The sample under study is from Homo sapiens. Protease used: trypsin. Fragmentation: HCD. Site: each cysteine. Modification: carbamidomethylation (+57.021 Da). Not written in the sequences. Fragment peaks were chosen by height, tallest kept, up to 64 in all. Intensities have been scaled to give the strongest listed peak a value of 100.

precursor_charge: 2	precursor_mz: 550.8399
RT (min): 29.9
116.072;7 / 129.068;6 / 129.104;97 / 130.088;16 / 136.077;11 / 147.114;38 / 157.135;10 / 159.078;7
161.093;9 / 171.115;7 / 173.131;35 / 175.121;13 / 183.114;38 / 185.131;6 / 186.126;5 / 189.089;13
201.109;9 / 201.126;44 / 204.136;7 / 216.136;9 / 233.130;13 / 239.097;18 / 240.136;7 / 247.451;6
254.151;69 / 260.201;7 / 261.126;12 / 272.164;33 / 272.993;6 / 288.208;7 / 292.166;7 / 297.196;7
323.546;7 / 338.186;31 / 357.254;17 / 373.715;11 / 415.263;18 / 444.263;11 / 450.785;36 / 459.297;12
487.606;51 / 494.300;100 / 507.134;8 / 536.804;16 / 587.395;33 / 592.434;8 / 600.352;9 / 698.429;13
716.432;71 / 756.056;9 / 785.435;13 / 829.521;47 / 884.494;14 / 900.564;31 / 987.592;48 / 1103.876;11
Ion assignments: 129.10 -> y1-H2O, 130.09 -> y1-NH3, 147.11 -> y1, 157.14 -> internal AI-CO, 159.08 -> internal SA, 173.13 -> a2, 183.11 -> b2-H2O, 185.13 -> internal AI, 201.13 -> b2, 254.15 -> b3-H2O, 260.20 -> y2, 272.16 -> b3, 415.26 -> y7^2+, 450.79 -> y8^2+, 459.30 -> y4, 494.30 -> y9^2+, 587.40 -> y5, 698.43 -> y6-H2O, 716.43 -> y6, 829.52 -> y7, 900.56 -> y8, 987.59 -> y9
Match: ISAIEKAQLK
Est. probability: 99%
Other candidates: none close
Chemical formula: C49H89N13O15; Cleavages seen: 8 of 9; Taxon: Homo sapiens; Neutral mass: 1099.665 Da; Residues whose order the peaks leave open: A7-Q8